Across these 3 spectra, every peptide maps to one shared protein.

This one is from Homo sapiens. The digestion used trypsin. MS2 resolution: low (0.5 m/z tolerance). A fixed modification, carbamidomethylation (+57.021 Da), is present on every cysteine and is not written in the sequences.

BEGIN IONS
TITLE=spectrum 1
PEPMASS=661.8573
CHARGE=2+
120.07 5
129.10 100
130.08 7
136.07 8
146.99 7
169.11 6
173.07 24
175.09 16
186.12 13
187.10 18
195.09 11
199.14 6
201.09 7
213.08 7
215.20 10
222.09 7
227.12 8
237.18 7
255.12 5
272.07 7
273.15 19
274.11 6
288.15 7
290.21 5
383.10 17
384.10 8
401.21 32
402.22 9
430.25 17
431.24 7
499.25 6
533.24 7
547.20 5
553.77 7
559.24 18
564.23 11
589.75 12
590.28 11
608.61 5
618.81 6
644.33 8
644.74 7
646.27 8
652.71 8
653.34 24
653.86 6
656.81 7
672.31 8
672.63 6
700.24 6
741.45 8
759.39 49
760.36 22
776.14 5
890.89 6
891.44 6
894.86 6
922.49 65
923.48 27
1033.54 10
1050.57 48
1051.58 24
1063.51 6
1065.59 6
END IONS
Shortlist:
1) SGKQYSIEAALR	99%
Marked peaks:
922.49,y8
759.39,y7
1050.57,y9
401.21,b4
923.48,y8 13C
1051.58,y9 13C
760.36,y7 13C
273.15,b3
559.24,y5
383.10,b4-18
430.25,y4
175.09,y1
589.75,y10^2
564.23,b5
1033.54,y9-17
402.22,b4 13C
136.07,immonium Y
741.45,y7-18
672.31,y6
431.24,y4 13C
288.15,y2
547.20,b5-17
255.12,b3-18

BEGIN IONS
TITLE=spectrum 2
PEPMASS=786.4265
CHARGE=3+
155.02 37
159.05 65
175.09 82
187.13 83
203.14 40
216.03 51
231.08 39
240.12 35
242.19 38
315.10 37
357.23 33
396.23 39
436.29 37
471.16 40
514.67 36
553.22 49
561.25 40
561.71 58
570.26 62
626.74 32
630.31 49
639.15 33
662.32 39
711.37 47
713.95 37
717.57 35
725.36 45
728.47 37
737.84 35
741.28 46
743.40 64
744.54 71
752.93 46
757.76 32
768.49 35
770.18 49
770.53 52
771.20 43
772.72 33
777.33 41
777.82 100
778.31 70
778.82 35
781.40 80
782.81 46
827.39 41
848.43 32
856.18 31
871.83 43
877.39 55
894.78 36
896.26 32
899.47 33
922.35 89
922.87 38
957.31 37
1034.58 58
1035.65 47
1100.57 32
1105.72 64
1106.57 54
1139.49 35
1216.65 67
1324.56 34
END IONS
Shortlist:
1) SQVRPSDGPSQIAYKLQAQKR	99%
Marked peaks:
175.09,y1
743.40,y6
1105.72,y9
570.26,b11^2
1034.58,y8
1106.57,y9 13C
216.03,b2
630.31,y5
1035.65,y8 13C
725.36,y6-18
827.39,b8
471.16,b4
662.32,b13^2
315.10,b3
717.57,y12^2
1139.49,b11
626.74,b12^2

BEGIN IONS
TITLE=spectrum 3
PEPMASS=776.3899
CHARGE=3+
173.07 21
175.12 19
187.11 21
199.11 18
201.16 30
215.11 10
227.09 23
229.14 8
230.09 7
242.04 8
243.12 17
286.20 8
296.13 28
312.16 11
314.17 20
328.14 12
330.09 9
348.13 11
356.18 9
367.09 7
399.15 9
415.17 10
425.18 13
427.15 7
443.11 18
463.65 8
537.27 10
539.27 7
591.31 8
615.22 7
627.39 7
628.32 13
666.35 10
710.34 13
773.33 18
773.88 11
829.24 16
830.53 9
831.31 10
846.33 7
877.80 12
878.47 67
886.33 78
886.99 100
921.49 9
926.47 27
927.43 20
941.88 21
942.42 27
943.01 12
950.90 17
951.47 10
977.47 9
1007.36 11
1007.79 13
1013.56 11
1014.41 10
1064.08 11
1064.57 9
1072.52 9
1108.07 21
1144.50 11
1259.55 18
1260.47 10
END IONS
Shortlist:
1) ISILEPETGKDMSPYEAYKR	99%
Marked peaks:
886.33,y15^2
201.16,b2
296.13,b3-18
926.47,y7
173.07,a2
314.17,b3
927.43,y7 13C
175.12,y1
1259.55,y10
773.33,y13^2
950.90,y16^2
1007.79,y17^2
1144.50,y9
1064.08,y18^2
1013.56,y8
666.35,y5
1260.47,y10 13C
537.27,y4
831.31,b15^2
539.27,b5-17
427.15,b4

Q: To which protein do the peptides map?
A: Envoplakin (EVPL, Q92817).